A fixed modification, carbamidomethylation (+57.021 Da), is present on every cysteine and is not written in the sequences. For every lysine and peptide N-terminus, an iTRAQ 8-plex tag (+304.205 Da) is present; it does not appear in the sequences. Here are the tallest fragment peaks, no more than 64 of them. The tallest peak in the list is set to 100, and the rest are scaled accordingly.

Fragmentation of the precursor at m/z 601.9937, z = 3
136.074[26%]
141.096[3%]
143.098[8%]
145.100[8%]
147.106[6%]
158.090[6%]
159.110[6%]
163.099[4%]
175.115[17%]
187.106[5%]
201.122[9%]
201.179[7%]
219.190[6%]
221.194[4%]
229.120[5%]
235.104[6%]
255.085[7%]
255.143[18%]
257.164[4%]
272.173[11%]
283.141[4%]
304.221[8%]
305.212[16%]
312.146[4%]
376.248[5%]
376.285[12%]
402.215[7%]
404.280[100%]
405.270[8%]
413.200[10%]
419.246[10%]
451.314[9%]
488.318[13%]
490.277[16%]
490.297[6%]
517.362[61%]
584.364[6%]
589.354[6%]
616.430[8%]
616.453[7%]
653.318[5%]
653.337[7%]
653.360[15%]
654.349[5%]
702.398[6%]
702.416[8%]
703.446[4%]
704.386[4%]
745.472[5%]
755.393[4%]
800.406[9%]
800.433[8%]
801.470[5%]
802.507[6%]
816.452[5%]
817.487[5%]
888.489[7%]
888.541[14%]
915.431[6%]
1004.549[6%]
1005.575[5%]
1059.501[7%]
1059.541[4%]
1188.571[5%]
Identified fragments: 136.074 (Y immonium) | 158.090 (y1-NH3) | 175.115 (y1) | 255.143 (y2-NH3) | 272.173 (y2) | 305.212 (whole tag) | 376.285 (a1) | 402.215 (y3-NH3) | 404.280 (b1) | 419.246 (y3) | 490.277 (y4) | 517.362 (b2) | 616.430 (b3) | 653.337 (y5) | 745.472 (b4) | 800.406 (y6) | 802.507 (b5) | 915.431 (y7) | 1004.549 (b7) | 1059.501 (y9)
Assignment: VLVEGSDFYAFPR
Certainty: high, 99%
Also possible: none found
PTMs: only the fixed ones
Theoretical neutral mass: 1802.9510 Da
Matched intensity: 55%
Residues the ladder does not order: none

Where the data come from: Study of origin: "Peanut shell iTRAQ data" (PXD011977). Species sampled: Arachis hypogaea. Experimental condition: run type: fraction series; material: shell; extract: high-pH reversed-phase peptide fraction; itraq channels: mixed treatment conditions. Digestion was done with trypsin. Measurements were performed with TripleTOF 5600 as the instrument.